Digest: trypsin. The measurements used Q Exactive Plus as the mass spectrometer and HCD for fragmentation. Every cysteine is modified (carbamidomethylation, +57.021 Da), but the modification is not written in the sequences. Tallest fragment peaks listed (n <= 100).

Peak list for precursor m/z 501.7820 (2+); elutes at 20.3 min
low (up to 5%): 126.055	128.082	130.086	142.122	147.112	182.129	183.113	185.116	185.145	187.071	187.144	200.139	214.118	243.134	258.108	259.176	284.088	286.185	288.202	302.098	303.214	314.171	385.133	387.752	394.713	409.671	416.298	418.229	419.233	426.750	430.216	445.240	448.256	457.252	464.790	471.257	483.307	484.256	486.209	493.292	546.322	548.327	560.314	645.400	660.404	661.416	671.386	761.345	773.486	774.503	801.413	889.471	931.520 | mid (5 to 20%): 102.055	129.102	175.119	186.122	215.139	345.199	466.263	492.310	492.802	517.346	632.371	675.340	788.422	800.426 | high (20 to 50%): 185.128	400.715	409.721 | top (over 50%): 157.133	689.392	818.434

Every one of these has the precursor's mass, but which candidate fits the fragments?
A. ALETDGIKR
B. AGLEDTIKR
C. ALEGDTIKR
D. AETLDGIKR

Answer: C
b and y ions matched: 11 for A, 8 for B, 14 for C and 5 for D.

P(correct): 99%
Assignments: 102.055 (Imm-E), 157.133 (a2), 175.119 (y1), 185.128 (b2), 187.071 (int EG), 187.144 (int TI-28), 215.139 (int TI), 243.134 (int LE), 259.176 (y4^2+), 284.088 (int EGD-18), 286.185 (y2-17), 302.098 (int EGD), 303.214 (y2), 314.171 (b3), 345.199 (y6^2+), 400.715 (y7-18^2+), 409.721 (y7^2+), 416.298 (y3), 466.263 (y8^2+), 517.346 (y4), 632.371 (y5), 671.386 (y6-18), 689.392 (y6), 800.426 (y7-18), 801.413 (y7-17), 818.434 (y7), 931.520 (y8)